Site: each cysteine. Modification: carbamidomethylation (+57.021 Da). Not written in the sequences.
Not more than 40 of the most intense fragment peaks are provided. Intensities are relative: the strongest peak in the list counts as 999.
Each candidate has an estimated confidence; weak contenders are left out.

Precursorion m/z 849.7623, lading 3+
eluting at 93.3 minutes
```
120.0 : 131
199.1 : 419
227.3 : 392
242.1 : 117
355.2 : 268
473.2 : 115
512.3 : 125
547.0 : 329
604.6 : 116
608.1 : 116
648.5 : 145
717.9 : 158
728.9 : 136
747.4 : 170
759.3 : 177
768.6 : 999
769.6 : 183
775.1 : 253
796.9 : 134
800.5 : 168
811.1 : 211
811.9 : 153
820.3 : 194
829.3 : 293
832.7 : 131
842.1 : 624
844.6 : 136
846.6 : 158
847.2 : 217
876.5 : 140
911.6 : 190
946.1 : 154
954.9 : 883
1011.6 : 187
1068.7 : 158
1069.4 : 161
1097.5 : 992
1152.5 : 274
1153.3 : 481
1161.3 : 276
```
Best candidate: LLQGDLSEAWREGPAEFATVAMR, probability 90%
Mods: none
Elemental formula: C112H175N31O35S
Theoretical neutral mass: 2546.2588 Da
Precursor mass error: +2.5 ppm
Intensity explained: 42%
Backbone bonds with an ion: 9 of 22
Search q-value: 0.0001
Measured neutral mass: 2546.265 Da
Matched peaks:
120.0  imm. F
199.1  a2
227.3  b2
355.2  b3
547.0  y10++
648.5  y6
717.9  y13++
811.1  y14++
846.6  y15++
954.9  y17++
1068.7  y19++
1097.5  y20++
1161.3  y21++

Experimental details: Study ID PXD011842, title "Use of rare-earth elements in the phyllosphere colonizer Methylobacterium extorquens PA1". organism=Methylorubrum extorquens PA1. Recorded for this sample: strain: PA1; material: bacterial cells. Cleaved with trypsin. Which instrument and fragmentation? Orbitrap Fusion and HCD. Low-resolution MS/MS; allow 0.5 m/z on fragment masses.